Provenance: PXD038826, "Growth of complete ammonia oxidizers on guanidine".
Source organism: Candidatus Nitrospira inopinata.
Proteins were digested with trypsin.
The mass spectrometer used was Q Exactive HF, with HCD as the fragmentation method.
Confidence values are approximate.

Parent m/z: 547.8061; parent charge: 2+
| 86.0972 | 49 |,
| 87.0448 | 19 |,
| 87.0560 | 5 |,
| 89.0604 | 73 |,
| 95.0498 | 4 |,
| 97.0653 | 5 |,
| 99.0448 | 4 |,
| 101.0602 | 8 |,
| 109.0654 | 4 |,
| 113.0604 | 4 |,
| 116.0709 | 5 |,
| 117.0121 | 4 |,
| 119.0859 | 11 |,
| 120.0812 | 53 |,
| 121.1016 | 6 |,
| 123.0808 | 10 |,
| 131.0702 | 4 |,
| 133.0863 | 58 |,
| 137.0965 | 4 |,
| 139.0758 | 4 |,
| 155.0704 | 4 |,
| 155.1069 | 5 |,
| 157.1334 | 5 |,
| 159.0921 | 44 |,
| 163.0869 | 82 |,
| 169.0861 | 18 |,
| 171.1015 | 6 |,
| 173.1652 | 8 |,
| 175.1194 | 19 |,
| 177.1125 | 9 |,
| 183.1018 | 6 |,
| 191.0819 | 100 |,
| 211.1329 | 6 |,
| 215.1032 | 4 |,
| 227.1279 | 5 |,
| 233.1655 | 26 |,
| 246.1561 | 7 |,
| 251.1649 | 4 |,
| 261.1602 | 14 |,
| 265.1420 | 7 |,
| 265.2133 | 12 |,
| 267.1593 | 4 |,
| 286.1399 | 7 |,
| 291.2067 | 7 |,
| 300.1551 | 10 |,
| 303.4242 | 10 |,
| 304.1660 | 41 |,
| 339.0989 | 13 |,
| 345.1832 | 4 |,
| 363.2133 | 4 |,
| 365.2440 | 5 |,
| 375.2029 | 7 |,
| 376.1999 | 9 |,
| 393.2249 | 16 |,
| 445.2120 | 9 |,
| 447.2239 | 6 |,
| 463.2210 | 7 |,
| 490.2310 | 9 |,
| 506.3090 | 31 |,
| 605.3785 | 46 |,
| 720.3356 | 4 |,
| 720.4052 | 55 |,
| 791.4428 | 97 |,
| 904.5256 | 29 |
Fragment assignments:
- 175.1194: y1 +R
- 246.1561: y2 +A
- 393.2249: y3 +F
- 506.3090: y4 +I
- 605.3785: y5 +V
- 720.4052: y6 +D
- 791.4428: y7 +A
- 904.5256: y8 +L
- 191.0819: b1 +(+43.01)-F
- 304.1660: b2 +L
- 375.2029: b3 +A
- 490.2310: b4 +D
- 376.1999: y3-17
- 163.0869: a1
- 215.1032: internal-DV
- 233.1655: internal-IF-28
- 261.1602: internal-IF
- 286.1399: internal-ADV
- 300.1551: internal-LAD
- 86.0972: immonium L/I
- 120.0812: immonium F
What it could be:
1. (+43.01)-FLADVIFAR, probability 90%
Mods: carbamylation on the N-terminus | Molecular formula: C52H79N13O13 | Calculated monoisotopic mass: 1093.5920 Da | Precursor mass error: +5.1 ppm | Intensity explained: 62% | Cleavages seen: 8 of 8 | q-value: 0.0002 | Source protein: Putative Peptidase U62, TldE-like (NITINOP_0808, A0A0S4KN55) | Stretches of unproven order: none